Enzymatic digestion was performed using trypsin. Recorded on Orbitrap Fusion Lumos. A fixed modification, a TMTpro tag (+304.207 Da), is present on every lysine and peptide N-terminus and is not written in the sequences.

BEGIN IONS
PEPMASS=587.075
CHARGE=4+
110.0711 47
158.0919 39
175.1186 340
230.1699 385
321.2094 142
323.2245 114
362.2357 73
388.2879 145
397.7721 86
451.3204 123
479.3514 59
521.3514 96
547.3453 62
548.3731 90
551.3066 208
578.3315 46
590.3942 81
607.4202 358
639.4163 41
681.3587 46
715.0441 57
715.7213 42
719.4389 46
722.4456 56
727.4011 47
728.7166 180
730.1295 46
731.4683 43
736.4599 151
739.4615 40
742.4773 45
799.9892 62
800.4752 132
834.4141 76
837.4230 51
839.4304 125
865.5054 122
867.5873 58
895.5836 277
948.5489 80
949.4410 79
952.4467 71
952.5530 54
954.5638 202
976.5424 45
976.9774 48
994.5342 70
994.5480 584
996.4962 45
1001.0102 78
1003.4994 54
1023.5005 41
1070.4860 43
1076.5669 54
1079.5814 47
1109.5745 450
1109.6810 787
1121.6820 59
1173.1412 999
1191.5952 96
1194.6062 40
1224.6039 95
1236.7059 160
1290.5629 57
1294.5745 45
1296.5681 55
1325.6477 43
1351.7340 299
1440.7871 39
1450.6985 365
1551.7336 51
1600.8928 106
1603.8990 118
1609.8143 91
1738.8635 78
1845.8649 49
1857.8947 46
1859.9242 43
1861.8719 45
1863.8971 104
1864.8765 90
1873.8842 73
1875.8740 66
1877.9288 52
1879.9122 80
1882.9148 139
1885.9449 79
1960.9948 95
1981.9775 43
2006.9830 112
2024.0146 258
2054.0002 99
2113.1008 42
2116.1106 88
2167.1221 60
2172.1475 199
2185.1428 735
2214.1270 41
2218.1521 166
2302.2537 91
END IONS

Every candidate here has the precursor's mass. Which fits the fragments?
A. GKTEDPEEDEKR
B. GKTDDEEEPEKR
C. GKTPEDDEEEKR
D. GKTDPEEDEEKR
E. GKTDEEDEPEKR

Choose C, GKTPEDDEEEKR. b and y ions matched in the spectrum: 12 for A, 10 for B, 17 for C, 13 for D and 10 for E.

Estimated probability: 99%
Peak annotations: 175.1186 y1; 607.4202 y2; 736.4599 y3; 865.5054 y4; 994.5480 y5; 1109.5745 y6; 1224.6039 y7; 1450.6985 y9; 1551.7336 y10; 362.2357 b1; 397.7721 b2++; 895.5836 b3; 1121.6820 b5; 1236.7059 b6; 1351.7340 b7; 1609.8143 b9; 1738.8635 b10; 158.0919 y1-NH3; 590.3942 y2-NH3; 719.4389 y3-NH3; 976.5424 y5-H2O; 867.5873 a3; 1173.1412 precursor++